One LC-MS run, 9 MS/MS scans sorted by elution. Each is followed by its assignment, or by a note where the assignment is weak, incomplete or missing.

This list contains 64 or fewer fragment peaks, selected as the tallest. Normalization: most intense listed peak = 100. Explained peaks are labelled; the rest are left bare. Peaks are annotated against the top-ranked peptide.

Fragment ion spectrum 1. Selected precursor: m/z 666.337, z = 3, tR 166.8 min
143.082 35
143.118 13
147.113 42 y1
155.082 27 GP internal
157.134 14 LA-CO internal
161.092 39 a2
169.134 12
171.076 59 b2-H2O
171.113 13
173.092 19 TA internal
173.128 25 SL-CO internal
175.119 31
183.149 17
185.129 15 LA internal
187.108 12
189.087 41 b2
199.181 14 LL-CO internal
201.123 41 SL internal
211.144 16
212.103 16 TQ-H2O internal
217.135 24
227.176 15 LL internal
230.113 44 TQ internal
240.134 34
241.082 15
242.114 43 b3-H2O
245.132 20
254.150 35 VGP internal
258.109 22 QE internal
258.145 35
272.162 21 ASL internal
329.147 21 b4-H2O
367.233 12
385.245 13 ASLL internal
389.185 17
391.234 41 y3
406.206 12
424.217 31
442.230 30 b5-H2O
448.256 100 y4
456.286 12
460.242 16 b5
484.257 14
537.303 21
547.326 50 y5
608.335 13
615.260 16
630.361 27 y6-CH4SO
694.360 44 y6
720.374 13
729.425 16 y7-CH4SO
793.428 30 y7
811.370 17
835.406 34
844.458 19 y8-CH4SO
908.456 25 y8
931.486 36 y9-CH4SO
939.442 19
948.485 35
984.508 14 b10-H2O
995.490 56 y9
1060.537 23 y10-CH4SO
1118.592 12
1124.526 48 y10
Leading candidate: STASLLATQESDVM(ox)VGPFK 0.99
Neutral mass: 1995.989 Da

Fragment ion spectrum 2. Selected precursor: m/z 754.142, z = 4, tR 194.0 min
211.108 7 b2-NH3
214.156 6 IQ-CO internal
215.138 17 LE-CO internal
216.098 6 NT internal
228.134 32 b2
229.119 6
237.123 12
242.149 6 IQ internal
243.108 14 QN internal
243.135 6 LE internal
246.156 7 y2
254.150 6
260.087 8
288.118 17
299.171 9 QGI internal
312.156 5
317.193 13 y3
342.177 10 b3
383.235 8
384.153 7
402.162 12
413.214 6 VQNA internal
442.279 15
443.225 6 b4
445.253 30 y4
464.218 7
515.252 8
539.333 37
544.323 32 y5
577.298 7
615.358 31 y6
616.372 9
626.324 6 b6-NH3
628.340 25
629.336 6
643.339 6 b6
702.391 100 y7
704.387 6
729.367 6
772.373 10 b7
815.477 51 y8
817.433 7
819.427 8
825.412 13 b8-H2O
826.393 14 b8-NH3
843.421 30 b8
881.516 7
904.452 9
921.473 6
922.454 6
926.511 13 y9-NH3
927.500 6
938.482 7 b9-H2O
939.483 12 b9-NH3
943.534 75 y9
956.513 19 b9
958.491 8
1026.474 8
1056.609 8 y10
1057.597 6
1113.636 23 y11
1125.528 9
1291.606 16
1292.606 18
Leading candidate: VQNTSLEAIVQNASSDNQGIQLSAVQAAR with an M+1 precursor 0.90
Neutral mass: 3012.539 Da (M+1 peak)

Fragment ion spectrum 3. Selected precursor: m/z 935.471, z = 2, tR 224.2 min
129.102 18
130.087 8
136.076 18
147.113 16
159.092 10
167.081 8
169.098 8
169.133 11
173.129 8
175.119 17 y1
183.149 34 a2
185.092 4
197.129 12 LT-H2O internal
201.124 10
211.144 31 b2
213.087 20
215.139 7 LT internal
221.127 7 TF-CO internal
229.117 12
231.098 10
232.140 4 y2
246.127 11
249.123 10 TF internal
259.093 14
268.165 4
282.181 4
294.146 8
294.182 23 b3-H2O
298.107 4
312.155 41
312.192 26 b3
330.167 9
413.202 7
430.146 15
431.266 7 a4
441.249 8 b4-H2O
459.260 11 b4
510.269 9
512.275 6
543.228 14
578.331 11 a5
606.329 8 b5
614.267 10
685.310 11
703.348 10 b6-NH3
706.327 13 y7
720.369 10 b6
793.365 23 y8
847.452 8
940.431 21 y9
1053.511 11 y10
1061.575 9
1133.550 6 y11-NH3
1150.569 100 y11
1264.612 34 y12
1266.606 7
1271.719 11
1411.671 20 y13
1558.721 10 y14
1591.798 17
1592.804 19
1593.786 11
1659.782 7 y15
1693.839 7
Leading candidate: PLTFFNPLFSGASC(cam)VGR 0.99
Neutral mass: 1868.927 Da

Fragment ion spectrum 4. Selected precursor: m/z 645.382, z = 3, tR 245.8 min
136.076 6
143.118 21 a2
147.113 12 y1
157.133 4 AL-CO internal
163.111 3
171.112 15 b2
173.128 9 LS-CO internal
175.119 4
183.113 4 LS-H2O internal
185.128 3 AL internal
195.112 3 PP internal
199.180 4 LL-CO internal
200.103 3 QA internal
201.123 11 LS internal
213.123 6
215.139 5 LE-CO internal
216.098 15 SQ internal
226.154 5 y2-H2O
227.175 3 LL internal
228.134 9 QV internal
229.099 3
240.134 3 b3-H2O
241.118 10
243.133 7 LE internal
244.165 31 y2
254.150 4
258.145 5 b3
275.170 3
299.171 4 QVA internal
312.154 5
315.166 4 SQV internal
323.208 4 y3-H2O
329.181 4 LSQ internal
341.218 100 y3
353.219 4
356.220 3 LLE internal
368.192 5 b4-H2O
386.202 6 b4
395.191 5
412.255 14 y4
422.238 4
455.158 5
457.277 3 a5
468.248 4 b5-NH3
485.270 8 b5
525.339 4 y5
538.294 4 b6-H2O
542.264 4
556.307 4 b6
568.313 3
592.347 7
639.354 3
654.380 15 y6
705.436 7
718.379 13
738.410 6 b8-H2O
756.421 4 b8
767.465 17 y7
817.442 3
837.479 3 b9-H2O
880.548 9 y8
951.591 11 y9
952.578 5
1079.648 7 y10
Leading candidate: GLSQVAVTVQALLELAPPK 0.99
Neutral mass: 1933.124 Da

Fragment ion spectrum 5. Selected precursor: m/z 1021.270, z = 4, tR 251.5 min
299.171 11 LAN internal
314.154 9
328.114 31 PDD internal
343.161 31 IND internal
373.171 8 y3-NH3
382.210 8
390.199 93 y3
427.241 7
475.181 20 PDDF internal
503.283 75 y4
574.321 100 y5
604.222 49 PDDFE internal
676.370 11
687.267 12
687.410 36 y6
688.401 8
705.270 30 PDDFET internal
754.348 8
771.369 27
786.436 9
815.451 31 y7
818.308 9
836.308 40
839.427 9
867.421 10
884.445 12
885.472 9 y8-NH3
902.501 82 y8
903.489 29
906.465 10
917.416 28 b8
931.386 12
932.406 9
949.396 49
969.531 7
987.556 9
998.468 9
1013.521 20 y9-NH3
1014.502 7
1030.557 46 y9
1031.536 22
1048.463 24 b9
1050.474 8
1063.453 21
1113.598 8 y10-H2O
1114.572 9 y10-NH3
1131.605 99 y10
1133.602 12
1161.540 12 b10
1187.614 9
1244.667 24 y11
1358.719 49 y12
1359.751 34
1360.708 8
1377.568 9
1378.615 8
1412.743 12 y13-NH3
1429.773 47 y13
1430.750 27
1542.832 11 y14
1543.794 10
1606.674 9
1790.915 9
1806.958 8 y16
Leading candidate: IVPDDFETMLNSNINDLLMVTYLANLTQSQIALNEK with an M+1 precursor 0.85
Neutral mass: 4081.051 Da (M+1 peak)

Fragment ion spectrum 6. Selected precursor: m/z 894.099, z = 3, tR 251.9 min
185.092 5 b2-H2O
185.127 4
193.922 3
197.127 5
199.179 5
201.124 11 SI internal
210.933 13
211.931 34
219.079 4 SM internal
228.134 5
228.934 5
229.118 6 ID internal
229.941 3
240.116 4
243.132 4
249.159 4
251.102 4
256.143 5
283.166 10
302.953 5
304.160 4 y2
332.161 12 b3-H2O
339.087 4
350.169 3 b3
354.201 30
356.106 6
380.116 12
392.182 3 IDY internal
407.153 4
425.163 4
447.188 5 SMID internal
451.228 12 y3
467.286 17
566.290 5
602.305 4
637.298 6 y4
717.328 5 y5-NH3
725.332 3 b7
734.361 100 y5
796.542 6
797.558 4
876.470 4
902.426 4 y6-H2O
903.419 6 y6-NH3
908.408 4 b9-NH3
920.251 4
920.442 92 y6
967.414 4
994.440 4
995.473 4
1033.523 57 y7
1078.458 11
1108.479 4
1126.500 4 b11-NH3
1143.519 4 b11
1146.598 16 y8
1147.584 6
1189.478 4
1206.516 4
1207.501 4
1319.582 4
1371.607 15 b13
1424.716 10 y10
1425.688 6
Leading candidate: TTFFGGNSISMIDYLIWPWFER 0.99
Neutral mass: 2679.275 Da

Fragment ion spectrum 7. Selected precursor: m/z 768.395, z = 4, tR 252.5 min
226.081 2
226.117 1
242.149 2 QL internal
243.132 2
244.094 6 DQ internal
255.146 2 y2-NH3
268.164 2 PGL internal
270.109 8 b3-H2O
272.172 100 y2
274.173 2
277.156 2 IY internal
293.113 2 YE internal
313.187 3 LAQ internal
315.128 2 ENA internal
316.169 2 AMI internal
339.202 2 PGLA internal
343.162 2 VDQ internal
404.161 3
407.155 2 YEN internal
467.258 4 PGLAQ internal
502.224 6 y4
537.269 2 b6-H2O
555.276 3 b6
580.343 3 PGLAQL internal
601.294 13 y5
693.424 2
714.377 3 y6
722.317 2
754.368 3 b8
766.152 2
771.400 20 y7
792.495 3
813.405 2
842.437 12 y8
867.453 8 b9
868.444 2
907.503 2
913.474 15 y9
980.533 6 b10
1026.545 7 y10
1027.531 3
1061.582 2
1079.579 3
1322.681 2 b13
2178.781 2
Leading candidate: ASEPGLAQLLVDQIYENAMIAAGLVDDPR with an M+1 precursor 0.85; else ASEPGLAQLLVDQIYEN(deam)AMIAAGLVDDPR 0.05
Neutral mass: 3069.551 Da (M+1 peak)

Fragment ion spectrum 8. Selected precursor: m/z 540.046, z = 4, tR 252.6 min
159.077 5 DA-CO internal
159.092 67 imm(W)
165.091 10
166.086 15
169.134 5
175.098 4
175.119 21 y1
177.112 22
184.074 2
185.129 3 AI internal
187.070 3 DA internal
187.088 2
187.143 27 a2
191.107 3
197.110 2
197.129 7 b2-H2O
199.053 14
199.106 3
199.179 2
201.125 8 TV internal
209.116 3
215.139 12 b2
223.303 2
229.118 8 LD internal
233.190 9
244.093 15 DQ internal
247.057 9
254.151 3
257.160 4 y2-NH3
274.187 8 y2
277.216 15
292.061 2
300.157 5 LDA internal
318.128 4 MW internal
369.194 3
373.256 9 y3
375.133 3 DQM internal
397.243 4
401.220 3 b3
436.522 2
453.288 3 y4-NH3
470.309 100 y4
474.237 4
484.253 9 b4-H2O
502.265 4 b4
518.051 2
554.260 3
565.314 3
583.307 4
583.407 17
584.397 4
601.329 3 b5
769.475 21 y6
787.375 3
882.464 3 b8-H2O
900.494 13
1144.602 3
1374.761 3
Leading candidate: TLWTVLDAIDQMWLPVVR with an M+1 precursor 0.90
Neutral mass: 2156.155 Da (M+1 peak)

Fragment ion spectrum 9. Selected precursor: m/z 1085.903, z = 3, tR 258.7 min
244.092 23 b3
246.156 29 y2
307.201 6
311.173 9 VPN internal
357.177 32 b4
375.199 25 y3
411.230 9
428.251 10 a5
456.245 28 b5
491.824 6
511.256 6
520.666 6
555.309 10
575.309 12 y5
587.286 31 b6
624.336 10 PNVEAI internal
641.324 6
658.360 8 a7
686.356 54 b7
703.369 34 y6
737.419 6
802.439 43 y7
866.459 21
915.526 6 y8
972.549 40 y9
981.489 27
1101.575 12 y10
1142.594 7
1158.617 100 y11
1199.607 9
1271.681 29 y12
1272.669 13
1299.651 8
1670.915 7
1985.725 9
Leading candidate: GGELVMVPNVEAILEDFAVLGEGLVQTVEAR with an M+1 precursor 0.55; else GGELVMVPN(deam)VEAILEDFAVLGEGLVQTVEAR 0.35
Neutral mass: 3254.687 Da (M+1 peak)

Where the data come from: The biological source of the sample is Homo sapiens. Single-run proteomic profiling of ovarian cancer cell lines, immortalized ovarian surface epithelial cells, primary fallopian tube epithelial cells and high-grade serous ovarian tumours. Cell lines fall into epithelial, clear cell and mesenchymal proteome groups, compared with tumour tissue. Sample details: material: cell line; strain: JHOS2. The proteins were cleaved with trypsin. MS2 fragmentation method: HCD.